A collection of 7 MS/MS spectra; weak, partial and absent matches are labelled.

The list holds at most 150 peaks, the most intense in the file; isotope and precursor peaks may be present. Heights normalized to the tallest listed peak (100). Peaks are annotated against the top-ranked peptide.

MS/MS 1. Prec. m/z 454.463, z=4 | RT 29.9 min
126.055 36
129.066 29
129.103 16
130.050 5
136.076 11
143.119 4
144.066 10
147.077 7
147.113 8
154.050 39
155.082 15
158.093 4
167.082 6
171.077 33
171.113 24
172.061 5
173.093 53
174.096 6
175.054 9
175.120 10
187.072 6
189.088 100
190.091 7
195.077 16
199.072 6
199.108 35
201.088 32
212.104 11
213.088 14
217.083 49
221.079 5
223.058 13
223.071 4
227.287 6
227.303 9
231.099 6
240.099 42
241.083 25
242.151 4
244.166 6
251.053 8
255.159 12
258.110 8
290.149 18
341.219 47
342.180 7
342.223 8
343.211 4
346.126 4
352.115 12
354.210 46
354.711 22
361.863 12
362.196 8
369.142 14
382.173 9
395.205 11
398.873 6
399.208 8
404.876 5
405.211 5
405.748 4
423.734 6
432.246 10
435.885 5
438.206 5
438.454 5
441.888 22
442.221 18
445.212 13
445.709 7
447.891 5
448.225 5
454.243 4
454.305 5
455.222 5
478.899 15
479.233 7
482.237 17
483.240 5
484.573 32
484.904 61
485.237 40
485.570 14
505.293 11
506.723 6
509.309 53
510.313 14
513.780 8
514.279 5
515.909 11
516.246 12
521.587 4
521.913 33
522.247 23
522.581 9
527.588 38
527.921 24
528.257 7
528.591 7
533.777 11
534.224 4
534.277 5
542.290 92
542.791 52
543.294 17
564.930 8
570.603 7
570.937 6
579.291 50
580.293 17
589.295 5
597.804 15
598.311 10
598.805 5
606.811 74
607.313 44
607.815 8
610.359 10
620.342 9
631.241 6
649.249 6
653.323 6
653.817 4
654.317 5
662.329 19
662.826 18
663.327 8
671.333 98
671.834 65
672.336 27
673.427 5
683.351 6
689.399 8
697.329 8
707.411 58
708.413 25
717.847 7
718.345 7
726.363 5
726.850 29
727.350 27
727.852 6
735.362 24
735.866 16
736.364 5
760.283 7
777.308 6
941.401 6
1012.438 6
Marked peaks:
175.120 → y1
395.205 → y3
482.237 → y4
579.291 → y5
290.149 → y5^2+
432.246 → y7^2+
513.780 → y8^2+
542.290 → y9^2+
361.863 → y9^3+
606.811 → y10^2+
404.876 → y10^3+
671.333 → y11^2+
447.891 → y11^3+
735.362 → y12^2+
217.083 → b2
346.126 → b3
445.212 → b11^3+
158.093 → y1-NH3
423.734 → y7-NH3^2+
533.777 → y9-NH3^2+
597.804 → y10-H2O^2+
662.329 → y11-H2O^2+
726.363 → y12-H2O^2+
726.850 → y12-NH3^2+
199.072 → b2-H2O
189.088 → a2
505.293 → internal-GYRK
136.076 → Y immonium
190.091 → a2 13C
362.196 → y9^3+ 13C
405.211 → y10^3+ 13C
448.225 → y11^3+ 13C
483.240 → y4 13C
514.279 → y8^2+ 13C
534.277 → y9-NH3^2+ 13C
542.791 → y9^2+ 13C
543.294 → y9^2+ 13C2
580.293 → y5 13C
598.311 → y10-H2O^2+ 13C
607.313 → y10^2+ 13C
607.815 → y10^2+ 13C2
662.826 → y11-H2O^2+ 13C
663.327 → y11-H2O^2+ 13C2
671.834 → y11^2+ 13C
672.336 → y11^2+ 13C2
727.350 → y12-NH3^2+ 13C
727.852 → y12-NH3^2+ 13C2
735.866 → y12^2+ 13C
736.364 → y12^2+ 13C2
Candidate peptides:
#1 SEEQEEGYRKPSYGR (near certain)
Elemental formula: C76H115N23O29 | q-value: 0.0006 | Protein's organism: Arabidopsis thaliana | Precursor neutral mass: 1813.823 Da

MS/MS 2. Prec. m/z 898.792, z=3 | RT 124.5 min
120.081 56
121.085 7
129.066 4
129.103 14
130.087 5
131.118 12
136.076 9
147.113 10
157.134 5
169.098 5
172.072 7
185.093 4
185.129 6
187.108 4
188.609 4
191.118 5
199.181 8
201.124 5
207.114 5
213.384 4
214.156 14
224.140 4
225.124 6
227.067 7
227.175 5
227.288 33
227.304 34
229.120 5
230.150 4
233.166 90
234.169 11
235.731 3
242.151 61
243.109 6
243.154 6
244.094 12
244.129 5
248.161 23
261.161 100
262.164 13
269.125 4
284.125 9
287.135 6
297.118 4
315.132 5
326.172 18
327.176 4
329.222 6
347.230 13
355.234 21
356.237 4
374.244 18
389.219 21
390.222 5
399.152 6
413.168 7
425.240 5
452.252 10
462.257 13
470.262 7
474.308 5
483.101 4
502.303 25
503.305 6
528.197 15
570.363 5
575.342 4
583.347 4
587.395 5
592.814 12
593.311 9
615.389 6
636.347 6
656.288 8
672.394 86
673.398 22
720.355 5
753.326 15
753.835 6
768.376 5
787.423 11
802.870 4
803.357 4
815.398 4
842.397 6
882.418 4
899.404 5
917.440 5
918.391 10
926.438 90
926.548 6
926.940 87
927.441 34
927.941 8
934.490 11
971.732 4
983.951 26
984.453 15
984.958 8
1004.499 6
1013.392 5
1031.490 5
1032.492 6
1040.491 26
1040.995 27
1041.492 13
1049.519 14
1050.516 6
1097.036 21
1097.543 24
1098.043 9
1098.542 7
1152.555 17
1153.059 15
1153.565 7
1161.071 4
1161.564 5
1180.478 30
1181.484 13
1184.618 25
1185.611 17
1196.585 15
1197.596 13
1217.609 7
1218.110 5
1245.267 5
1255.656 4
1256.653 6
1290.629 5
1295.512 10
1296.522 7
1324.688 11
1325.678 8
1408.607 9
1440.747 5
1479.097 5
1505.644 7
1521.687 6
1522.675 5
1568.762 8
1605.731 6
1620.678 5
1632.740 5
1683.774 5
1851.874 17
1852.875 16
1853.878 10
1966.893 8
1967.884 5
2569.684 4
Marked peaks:
147.113 → y1
248.161 → y2
347.230 → y3
462.257 → y4
575.342 → y5
672.394 → y6
787.423 → y7
934.490 → y8
1049.519 → y9
1196.585 → y10
1324.688 → y11
720.355 → y12^2+
1568.762 → y13
1683.774 → y14
842.397 → y14^2+
1851.874 → y16
926.438 → y16^2+
1966.893 → y17
983.951 → y17^2+
1040.491 → y18^2+
1097.036 → y19^2+
1161.071 → y20^2+
1217.609 → y21^2+
261.161 → b2
374.244 → b3
502.303 → b4
615.389 → b5
1255.656 → b11
129.103 → y1-H2O
130.087 → y1-NH3
230.150 → y2-H2O
329.222 → y3-H2O
1032.492 → y9-NH3
917.440 → y16-H2O^2+
1152.555 → y20-NH3^2+
233.166 → a2
474.308 → a4
587.395 → a5
169.098 → internal-PA
199.181 → internal-II-CO
201.124 → internal-VT
214.156 → internal-IQ-CO
227.175 → internal-II
229.120 → internal-ID
242.151 → internal-IQ
244.129 → internal-DK
284.125 → internal-DPA
326.172 → internal-IDP
355.234 → internal-IQI
389.219 → internal-FIQ
399.152 → internal-DPAD
413.168 → internal-PADE
425.240 → internal-PLDV
470.262 → internal-QIID
528.197 → internal-PADED
656.288 → internal-PADEDK
120.081 → F immonium
121.085 → F immonium 13C
234.169 → a2 13C
243.154 → internal-IQ 13C
262.164 → b2 13C
327.176 → internal-IDP 13C
356.237 → internal-IQI 13C
390.222 → internal-FIQ 13C
503.305 → b4 13C
673.398 → y6 13C
926.940 → y16^2+ 13C
927.441 → y16^2+ 13C2
927.941 → y16^2+ 13C3
984.453 → y17^2+ 13C
984.958 → y17^2+ 13C2
1040.995 → y18^2+ 13C
1041.492 → y18^2+ 13C2
1050.516 → y9 13C
1097.543 → y19^2+ 13C
1098.043 → y19^2+ 13C2
1098.542 → y19^2+ 13C3
1153.059 → y20-NH3^2+ 13C
1153.565 → y20-NH3^2+ 13C2
1161.564 → y20^2+ 13C
1197.596 → y10 13C
1218.110 → y21^2+ 13C
1256.653 → b11 13C
1852.875 → y16 13C
1853.878 → y16 13C2
1967.884 → y17 13C
Candidate peptides:
#1 LFIQIIDPADEDKFDFDPLDVTK (near certain)
Elemental formula: C125H188N26O40 | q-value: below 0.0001 | Precursor neutral mass: 2693.354 Da

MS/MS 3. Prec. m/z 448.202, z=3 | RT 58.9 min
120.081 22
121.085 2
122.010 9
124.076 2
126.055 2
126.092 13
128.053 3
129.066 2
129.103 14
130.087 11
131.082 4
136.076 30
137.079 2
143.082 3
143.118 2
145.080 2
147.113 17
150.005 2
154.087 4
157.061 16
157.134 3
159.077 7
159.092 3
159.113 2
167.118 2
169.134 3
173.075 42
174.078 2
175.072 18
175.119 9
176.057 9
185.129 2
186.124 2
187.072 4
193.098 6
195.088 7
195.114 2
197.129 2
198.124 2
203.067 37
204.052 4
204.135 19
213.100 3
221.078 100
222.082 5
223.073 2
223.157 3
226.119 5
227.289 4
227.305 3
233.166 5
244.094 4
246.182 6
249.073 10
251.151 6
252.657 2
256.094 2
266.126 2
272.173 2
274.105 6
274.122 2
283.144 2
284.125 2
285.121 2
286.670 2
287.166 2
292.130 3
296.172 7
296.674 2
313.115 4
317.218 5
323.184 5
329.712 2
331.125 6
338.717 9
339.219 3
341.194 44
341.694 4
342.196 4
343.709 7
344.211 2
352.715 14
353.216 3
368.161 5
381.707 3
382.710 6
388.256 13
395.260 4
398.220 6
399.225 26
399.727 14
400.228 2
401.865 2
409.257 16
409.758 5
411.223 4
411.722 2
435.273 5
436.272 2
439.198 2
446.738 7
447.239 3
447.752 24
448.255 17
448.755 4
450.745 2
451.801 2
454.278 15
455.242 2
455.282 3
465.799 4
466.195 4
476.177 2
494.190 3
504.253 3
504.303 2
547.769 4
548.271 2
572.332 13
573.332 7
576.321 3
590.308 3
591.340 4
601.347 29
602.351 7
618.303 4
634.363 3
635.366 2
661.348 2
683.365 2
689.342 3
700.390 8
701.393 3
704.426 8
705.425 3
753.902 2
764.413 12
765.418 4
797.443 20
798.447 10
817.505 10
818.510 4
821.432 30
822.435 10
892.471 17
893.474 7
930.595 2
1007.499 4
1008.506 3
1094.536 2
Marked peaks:
147.113 → y1
204.135 → y2
341.194 → y3
454.278 → y4
601.347 → y5
764.413 → y6
382.710 → y6^2+
821.432 → y7
411.223 → y7^2+
892.471 → y8
1007.499 → y9
504.253 → y9^2+
1094.536 → y10
547.769 → y10^2+
249.073 → b2
129.103 → y1-H2O
130.087 → y1-NH3
186.124 → y2-H2O
323.184 → y3-H2O
436.272 → y4-H2O
122.010 → a1
221.078 → a2
129.066 → internal-AG
159.077 → internal-DA-CO
175.072 → internal-SD-CO
187.072 → internal-DA
195.088 → internal-HG
203.067 → internal-SD
223.157 → internal-IH-CO
244.094 → internal-DAG
251.151 → internal-IH
256.094 → internal-SDA-H2O
274.105 → internal-SDA
292.130 → internal-AGY
331.125 → internal-SDAG
368.161 → internal-GYF
398.220 → internal-FIH
439.198 → internal-AGYF
455.242 → internal-FIHG
120.081 → F immonium
136.076 → Y immonium
121.085 → F immonium 13C
137.079 → Y immonium 13C
222.082 → a2 13C
342.196 → y3 13C
411.722 → y7^2+ 13C
455.282 → y4 13C
548.271 → y10^2+ 13C
602.351 → y5 13C
765.418 → y6 13C
822.435 → y7 13C
893.474 → y8 13C
1008.506 → y9 13C
Candidate peptides:
#1 C[Methylthio]VSDAGYFIHGK (near certain)
Elemental formula: C59H87N15O17S2 | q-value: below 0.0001 | Precursor neutral mass: 1341.584 Da

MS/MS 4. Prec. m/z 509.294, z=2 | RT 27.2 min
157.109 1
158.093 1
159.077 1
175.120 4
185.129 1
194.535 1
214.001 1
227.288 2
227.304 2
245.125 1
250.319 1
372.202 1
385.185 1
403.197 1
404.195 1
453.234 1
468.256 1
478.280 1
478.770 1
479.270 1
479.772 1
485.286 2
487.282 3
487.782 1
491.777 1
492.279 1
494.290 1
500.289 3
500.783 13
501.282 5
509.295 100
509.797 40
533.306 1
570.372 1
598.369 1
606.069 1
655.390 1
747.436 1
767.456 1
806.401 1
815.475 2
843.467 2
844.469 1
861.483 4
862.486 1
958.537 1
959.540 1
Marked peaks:
175.120 → y1
533.306 → y5
747.436 → y7
861.483 → y9
372.202 → b4
485.286 → b5
598.369 → b6
655.390 → b7
843.467 → b9
157.109 → y1-H2O
158.093 → y1-NH3
245.125 → y2-NH3
403.197 → y4-NH3
468.256 → b5-NH3
570.372 → a6
815.475 → a9
500.289 → prec-H2O^2+
500.783 → prec-NH3^2+
509.295 → prec^2+
159.077 → internal-GT
501.282 → prec-NH3^2+ 13C
509.797 → prec^2+ 13C
844.469 → b9 13C
862.486 → y9 13C
Candidate peptides:
#1 RGGTILGTSR (toss-up)
#2 RGGTIIGTSR (toss-up)
Leucine and isoleucine cannot be told apart here.
Precursor neutral mass: 1016.573 Da

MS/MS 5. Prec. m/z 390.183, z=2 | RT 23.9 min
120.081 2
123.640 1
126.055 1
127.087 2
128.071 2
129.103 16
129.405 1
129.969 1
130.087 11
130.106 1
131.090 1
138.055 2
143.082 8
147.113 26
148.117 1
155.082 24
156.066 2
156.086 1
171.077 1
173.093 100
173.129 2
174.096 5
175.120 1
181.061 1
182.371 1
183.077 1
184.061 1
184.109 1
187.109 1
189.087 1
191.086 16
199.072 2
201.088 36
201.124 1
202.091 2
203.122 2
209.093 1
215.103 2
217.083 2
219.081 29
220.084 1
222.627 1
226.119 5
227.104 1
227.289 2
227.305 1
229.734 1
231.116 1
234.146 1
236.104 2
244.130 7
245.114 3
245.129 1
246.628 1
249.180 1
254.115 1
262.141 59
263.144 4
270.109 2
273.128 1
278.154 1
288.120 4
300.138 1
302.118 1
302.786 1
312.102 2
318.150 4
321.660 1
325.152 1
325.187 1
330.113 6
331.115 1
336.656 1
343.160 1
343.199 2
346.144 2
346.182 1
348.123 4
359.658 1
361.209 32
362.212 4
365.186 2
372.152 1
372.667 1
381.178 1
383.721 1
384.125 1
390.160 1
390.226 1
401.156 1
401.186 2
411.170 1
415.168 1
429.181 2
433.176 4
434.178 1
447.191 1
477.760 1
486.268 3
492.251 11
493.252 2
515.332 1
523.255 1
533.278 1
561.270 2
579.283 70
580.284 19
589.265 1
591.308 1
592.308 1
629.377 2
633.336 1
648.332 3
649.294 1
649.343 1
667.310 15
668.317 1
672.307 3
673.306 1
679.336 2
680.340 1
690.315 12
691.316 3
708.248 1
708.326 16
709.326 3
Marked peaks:
147.113 → y1
262.141 → y2
361.209 → y3
492.251 → y4
246.628 → y4^2+
579.283 → y5
708.326 → y6
201.088 → b2
288.120 → b3
129.103 → y1-H2O
130.087 → y1-NH3
244.130 → y2-H2O
245.114 → y2-NH3
343.199 → y3-H2O
561.270 → y5-H2O
690.315 → y6-H2O
183.077 → b2-H2O
270.109 → b3-H2O
173.093 → a2
381.178 → prec-H2O^2+
187.109 → internal-VD-CO
189.087 → internal-ES-CO
191.086 → internal-SM-CO
199.072 → internal-ES-H2O
203.122 → internal-MV-CO
215.103 → internal-VD
217.083 → internal-ES
219.081 → internal-SM
231.116 → internal-MV
300.138 → internal-SMV-H2O
318.150 → internal-SMV
330.113 → internal-ESM-H2O
346.144 → internal-MVD
348.123 → internal-ESM
433.176 → internal-SMVD
447.191 → internal-ESMV
131.090 → y1-NH3 13C
148.117 → y1 13C
174.096 → a2 13C
202.091 → b2 13C
220.084 → internal-SM 13C
263.144 → y2 13C
331.115 → internal-ESM-H2O 13C
362.212 → y3 13C
434.178 → internal-SMVD 13C
493.252 → y4 13C
580.284 → y5 13C
691.316 → y6-H2O 13C
709.326 → y6 13C
Candidate peptides:
#1 AESMVDK (near certain)
Elemental formula: C31H54N8O13S | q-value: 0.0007 | Precursor neutral mass: 778.351 Da

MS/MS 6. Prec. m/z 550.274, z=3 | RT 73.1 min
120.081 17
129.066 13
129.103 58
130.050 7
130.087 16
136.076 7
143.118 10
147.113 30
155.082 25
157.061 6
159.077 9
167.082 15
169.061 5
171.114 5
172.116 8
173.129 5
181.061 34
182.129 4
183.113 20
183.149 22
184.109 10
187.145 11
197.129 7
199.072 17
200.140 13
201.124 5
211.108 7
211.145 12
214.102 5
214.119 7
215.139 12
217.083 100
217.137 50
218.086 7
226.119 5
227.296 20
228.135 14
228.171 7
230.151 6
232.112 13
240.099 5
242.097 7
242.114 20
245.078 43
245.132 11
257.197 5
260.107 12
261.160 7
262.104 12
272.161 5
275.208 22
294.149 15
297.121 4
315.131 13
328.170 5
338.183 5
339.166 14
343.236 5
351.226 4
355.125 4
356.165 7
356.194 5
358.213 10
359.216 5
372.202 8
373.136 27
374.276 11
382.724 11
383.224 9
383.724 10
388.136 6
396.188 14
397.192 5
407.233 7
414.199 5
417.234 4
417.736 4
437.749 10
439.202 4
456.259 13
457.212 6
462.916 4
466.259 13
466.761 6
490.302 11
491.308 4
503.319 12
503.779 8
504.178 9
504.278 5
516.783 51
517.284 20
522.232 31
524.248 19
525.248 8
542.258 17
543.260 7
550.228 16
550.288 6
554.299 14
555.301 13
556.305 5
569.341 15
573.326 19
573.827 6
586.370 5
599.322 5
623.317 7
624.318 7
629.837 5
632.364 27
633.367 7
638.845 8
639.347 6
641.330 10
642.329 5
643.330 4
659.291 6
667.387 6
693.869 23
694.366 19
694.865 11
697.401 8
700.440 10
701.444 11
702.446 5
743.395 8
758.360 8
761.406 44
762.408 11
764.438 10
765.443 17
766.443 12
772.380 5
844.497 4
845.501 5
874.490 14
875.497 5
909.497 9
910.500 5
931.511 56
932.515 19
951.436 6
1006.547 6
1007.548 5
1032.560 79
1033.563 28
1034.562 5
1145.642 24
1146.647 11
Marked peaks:
147.113 → y1
275.208 → y2
374.276 → y3
503.319 → y4
632.364 → y5
761.406 → y6
874.490 → y7
437.749 → y7^2+
931.511 → y8
466.259 → y8^2+
1032.560 → y9
516.783 → y9^2+
1145.642 → y10
573.326 → y10^2+
638.845 → y11^2+
245.078 → b2
373.136 → b3
504.178 → b4
129.103 → y1-H2O
130.087 → y1-NH3
257.197 → y2-H2O
743.395 → y6-H2O
372.202 → y6-H2O^2+
629.837 → y11-H2O^2+
693.869 → y12-H2O^2+
355.125 → b3-H2O
217.083 → a2
143.118 → internal-GL-CO
159.077 → internal-TG
171.114 → internal-GL
187.145 → internal-IT-CO
197.129 → internal-IT-H2O
215.139 → internal-IT
217.137 → internal-MI-CO
228.171 → internal-VK
232.112 → internal-QM-CO
245.132 → internal-MI
260.107 → internal-QM
272.161 → internal-ITG
388.136 → internal-EEE
218.086 → a2 13C
466.761 → y8^2+ 13C
517.284 → y9^2+ 13C
573.827 → y10^2+ 13C
633.367 → y5 13C
639.347 → y11^2+ 13C
694.366 → y12-H2O^2+ 13C
694.865 → y12-H2O^2+ 13C2
762.408 → y6 13C
875.497 → y7 13C
932.515 → y8 13C
1033.563 → y9 13C
1034.562 → y9 13C2
1146.647 → y10 13C
Candidate peptides:
#1 DEQMITGLEEEVKK (near certain)
Elemental formula: C69H117N17O27S | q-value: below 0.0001 | Precursor neutral mass: 1647.800 Da

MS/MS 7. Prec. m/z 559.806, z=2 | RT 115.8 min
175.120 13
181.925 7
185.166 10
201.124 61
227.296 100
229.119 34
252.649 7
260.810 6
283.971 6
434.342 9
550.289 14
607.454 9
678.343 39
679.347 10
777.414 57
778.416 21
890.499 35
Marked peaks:
175.120 → y1
550.289 → y4
678.343 → y5
777.414 → y6
890.499 → y7
229.119 → b2
201.124 → a2
679.347 → y5 13C
778.416 → y6 13C
Candidate peptides:
#1 DLIVQC[Methylthio]LLR (near certain)
Elemental formula: C48H87N13O13S2 | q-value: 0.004 | Precursor neutral mass: 1117.597 Da

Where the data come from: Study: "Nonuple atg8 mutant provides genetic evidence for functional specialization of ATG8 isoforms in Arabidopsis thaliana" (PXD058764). Sample organism: Arabidopsis thaliana. Sample conditions: strain: Col-0; material: seedlings, 7-day-old; extract: streptavidin pull-down of biotinylated proteins, on-bead trypsin digest. enzyme=trypsin. Precursors were fragmented using HCD; instrument: Orbitrap Exploris 480.